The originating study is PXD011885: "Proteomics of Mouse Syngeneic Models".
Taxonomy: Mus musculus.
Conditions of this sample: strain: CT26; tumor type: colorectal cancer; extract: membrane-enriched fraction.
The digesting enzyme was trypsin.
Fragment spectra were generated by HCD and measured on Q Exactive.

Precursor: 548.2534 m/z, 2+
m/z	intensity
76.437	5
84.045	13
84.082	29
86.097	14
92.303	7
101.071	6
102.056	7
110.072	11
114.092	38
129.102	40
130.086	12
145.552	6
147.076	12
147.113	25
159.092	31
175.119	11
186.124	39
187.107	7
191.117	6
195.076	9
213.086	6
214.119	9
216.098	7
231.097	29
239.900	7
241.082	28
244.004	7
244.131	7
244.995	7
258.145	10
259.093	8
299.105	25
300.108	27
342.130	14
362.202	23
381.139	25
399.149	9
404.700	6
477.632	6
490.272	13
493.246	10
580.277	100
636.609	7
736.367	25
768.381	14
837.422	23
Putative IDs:
#1 EETGVSMSQK [99%]
PTMs: none
Error: +0.8 ppm
Bond coverage: 6 of 9
Source protein: Mitochondrial import inner membrane translocase subunit Tim21 (Timm21, Q8CCM6)
Residues: 89-98
Peak assignments:
76.437	5	none
84.045	13	E-18 immonium
84.082	29	K-17 immonium
86.097	14	none
92.303	7	none
101.071	6	Q immonium
102.056	7	a1
110.072	11	none
114.092	38	none
129.102	40	y1-18
130.086	12	y1-17
145.552	6	none
147.076	12	none
147.113	25	y1
159.092	31	none
175.119	11	none
186.124	39	none
187.107	7	VS internal
191.117	6	none
195.076	9	none
213.086	6	none
214.119	9	none
216.098	7	SQ internal
231.097	29	a2
239.900	7	none
241.082	28	b2-18
244.004	7	none
244.131	7	GVS internal
244.995	7	none
258.145	10	y2-17
259.093	8	b2
299.105	25	none
300.108	27	none
342.130	14	b3-18
362.202	23	y3
381.139	25	none
399.149	9	b4-18
404.700	6	none
477.632	6	none
490.272	13	none
493.246	10	y4
580.277	100	y5
636.609	7	none
736.367	25	y7
768.381	14	none
837.422	23	y8